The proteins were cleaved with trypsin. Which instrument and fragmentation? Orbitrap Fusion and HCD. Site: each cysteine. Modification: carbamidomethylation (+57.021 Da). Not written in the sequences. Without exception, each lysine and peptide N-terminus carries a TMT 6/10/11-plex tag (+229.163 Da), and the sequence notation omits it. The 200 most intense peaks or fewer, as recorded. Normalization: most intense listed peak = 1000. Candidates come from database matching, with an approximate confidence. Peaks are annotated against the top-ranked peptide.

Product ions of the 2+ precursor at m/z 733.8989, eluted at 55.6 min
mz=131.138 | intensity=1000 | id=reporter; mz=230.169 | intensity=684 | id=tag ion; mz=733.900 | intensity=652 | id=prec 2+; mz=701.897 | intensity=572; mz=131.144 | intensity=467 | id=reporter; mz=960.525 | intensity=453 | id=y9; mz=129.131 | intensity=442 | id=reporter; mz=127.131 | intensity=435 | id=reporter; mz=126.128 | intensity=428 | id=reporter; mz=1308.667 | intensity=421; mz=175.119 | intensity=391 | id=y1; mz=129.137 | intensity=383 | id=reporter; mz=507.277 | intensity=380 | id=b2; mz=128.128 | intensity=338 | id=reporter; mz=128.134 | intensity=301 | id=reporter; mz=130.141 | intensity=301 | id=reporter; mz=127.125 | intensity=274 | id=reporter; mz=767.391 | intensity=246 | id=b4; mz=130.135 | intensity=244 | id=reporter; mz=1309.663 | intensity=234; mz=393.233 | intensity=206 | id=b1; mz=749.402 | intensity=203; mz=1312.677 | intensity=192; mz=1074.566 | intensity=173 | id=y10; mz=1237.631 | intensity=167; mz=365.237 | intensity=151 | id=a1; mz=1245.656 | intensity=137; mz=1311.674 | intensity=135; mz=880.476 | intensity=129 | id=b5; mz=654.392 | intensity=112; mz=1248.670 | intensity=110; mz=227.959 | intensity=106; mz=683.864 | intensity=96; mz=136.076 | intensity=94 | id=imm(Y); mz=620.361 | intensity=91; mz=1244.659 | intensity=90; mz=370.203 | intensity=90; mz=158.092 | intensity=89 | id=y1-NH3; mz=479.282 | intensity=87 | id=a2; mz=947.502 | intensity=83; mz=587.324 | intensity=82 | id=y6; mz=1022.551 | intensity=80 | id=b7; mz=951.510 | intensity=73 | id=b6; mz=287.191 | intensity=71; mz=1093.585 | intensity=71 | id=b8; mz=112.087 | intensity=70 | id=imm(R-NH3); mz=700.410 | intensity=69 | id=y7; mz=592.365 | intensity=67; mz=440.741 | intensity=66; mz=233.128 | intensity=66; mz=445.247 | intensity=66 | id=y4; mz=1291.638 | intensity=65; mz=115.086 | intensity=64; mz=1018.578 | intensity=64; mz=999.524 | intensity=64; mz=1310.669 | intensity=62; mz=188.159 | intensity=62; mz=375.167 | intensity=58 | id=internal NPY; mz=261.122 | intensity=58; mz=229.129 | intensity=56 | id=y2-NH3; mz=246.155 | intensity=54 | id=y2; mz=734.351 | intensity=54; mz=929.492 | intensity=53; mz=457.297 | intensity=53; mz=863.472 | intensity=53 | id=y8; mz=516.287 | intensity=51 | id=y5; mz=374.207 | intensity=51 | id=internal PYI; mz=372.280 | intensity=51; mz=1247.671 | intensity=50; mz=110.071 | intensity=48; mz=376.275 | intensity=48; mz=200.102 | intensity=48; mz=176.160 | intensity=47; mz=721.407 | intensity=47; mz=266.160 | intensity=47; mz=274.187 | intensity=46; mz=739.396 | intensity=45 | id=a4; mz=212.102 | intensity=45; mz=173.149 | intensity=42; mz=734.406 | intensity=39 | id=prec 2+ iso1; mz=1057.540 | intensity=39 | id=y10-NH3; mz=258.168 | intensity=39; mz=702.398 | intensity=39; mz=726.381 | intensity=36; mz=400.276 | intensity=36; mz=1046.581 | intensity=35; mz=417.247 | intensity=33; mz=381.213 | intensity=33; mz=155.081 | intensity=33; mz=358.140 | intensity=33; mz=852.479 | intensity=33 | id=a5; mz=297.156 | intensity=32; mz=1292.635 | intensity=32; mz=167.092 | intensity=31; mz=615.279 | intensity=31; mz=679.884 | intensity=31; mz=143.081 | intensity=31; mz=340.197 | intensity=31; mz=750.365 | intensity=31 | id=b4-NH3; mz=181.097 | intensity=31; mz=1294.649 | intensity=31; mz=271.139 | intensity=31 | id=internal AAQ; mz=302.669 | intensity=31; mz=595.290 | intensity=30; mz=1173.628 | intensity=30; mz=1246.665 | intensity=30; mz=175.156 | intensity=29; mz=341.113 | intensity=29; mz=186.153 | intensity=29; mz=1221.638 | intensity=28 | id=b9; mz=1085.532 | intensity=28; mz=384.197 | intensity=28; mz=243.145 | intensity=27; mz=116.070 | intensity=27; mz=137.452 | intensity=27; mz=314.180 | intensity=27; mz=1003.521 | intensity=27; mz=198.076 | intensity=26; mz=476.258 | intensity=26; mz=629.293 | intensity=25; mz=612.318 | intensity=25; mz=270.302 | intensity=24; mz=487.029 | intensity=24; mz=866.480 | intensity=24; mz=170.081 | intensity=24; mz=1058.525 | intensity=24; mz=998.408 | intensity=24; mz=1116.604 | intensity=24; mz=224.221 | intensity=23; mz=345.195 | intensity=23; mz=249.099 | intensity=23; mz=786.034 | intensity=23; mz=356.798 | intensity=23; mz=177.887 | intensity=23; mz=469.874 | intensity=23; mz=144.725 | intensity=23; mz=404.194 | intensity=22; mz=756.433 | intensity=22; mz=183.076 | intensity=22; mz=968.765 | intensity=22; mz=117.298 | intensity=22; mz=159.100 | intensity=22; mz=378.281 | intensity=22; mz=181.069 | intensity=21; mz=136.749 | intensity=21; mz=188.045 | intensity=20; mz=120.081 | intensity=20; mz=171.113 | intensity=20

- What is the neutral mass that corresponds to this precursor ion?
  Result 1465.783 Da; calc: (m/z − 1.00728) × 2.

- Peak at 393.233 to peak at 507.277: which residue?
  The interval measures 114.044 and matches asparagine (N), residue mass 114.043.

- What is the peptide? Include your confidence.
  #1 YNPYIAAAQAR: 99%